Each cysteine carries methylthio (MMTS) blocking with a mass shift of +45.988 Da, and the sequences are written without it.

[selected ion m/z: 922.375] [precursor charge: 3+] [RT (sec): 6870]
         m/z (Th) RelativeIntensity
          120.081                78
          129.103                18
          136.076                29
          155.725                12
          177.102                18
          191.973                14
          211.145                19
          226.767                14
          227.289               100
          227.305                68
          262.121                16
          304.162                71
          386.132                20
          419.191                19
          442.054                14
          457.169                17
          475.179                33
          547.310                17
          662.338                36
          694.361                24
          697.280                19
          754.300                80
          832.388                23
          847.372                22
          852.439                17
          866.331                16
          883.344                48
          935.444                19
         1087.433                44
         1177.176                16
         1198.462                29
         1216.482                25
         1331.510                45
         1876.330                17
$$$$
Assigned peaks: 120.081: immonium F, 136.076: immonium Y, 211.145: internal PL, 262.121: internal FN, 304.162: y2, 386.132: b4-H2O, 419.191: y3, 457.169: b5-H2O, 475.179: b5, 697.280: y5, 754.300: y6, 832.388: b8, 883.344: y7, 1087.433: y9, 1198.462: y10-H2O, 1216.482: y10, 1331.510: y11
Shortlist: {"SDSNAPLFNMEDIDEGFEGYDDER": "very likely"}
Modifications: none; Theoretical neutral mass: 2764.1082 Da; Bonds covered: 10 of 23; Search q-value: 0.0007; Order not fixed by the main ion series: S1-A5, P6-F8, N9-I13, G16-F17, Y20-D21, E23-R24

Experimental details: The sample material stems from Arabidopsis thaliana. Sample conditions: strain: Col-0; material: seedlings, 7-day-old; extract: streptavidin pull-down of biotinylated proteins, on-bead trypsin digest. Digested with trypsin. The measurements used Orbitrap Exploris 480 as the mass spectrometer and HCD for fragmentation.